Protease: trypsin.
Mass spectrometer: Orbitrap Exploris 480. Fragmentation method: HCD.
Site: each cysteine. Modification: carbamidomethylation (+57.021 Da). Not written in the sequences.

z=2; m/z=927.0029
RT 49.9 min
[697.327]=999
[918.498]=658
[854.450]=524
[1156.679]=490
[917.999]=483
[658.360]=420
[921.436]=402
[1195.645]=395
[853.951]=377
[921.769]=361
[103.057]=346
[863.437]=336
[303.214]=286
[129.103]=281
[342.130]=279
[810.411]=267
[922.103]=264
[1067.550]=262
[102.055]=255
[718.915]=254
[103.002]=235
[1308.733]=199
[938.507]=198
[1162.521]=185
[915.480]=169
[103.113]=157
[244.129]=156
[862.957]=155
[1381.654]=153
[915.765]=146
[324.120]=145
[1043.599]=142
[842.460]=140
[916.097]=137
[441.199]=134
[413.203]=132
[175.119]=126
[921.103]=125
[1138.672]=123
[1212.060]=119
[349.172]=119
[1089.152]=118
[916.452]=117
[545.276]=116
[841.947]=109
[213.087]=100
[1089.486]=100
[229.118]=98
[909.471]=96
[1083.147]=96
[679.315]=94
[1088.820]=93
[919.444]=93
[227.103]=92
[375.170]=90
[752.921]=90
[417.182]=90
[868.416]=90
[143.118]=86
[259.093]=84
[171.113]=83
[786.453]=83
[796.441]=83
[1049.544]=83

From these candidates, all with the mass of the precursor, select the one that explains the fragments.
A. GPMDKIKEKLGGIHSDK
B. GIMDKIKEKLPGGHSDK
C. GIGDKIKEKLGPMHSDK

B (GIMDKIKEKLPGGHSDK).

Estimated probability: 99%
Explained peaks: 349.172 [y3] | 697.327 [y7] | 810.411 [y8] | 938.507 [y9] | 1067.550 [y10] | 1195.645 [y11] | 1308.733 [y12] | 718.915 [y13++] | 841.947 [y15++] | 171.113 [b2] | 417.182 [b4] | 545.276 [b5] | 658.360 [b6] | 786.453 [b7] | 1043.599 [b9] | 1156.679 [b10] | 752.921 [b14++] | 796.441 [b15++] | 853.951 [b16++] | 129.103 [y1-H2O] | 244.129 [y2-H2O] | 679.315 [y7-H2O] | 1049.544 [y10-H2O] | 1138.672 [b10-H2O] | 143.118 [a2] | 917.999 [precursor-H2O++] | 918.498 [precursor-NH3++] | 375.170 [int(MDK)] | 102.055 [immonium E] | 854.450 [b16++ M+1]